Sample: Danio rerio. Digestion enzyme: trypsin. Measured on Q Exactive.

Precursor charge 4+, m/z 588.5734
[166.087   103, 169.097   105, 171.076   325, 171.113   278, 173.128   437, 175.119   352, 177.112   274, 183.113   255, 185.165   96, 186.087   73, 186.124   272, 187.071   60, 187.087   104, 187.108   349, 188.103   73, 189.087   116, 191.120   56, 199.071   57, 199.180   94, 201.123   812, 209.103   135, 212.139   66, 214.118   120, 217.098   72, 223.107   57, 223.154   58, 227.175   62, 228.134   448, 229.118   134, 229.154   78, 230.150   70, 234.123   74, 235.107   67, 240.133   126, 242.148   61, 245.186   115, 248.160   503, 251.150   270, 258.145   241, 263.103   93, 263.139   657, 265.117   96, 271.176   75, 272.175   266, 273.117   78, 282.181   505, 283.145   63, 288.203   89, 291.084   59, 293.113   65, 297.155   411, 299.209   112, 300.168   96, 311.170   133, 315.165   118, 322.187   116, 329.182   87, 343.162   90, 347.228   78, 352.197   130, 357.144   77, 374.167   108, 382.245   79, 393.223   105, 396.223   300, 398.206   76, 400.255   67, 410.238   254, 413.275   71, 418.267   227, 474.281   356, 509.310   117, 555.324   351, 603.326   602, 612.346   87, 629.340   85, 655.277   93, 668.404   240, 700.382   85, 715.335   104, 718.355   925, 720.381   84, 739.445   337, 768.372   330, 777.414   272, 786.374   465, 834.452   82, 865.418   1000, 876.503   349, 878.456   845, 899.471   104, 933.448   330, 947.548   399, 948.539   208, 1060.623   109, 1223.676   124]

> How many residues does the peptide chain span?
Length: 23 residues.

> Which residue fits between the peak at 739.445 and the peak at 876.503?
Subtraction gives 137.058, which matches the residue mass of histidine (H) (137.059).

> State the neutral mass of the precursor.
It comes to 2350.264 Da, via (m/z − 1.00728) × 4.

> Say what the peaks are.
248.160 y2 +TK, 347.228 y3 +V, 418.267 y4 +A, 555.324 y5 +H, 668.404 y6 +I, 739.445 y7 +A, 876.503 y8 +H, 947.548 y9 +A, 1060.623 y10 +L, 1223.676 y11 +Y, 612.346 y11²⁺, 201.123 b2 +IS, 230.150 y2-H2O, 400.255 y4-H2O, 183.113 b2-H2O, 282.181 b3-H2O, 410.238 b5-H2O, 509.310 b6-H2O, 173.128 a2, 228.134 int VAG, 240.133 int SVA-H2O, 258.145 int SVA, 273.117 int SAN, 315.165 int SVAG, 322.187 int LAH, 329.182 int AGVT, 343.162 int NVE, 374.167 int TSAN, 393.223 int LAHA

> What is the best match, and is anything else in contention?
ISVAGVTSANVEYLAHAIHAVTK, 99%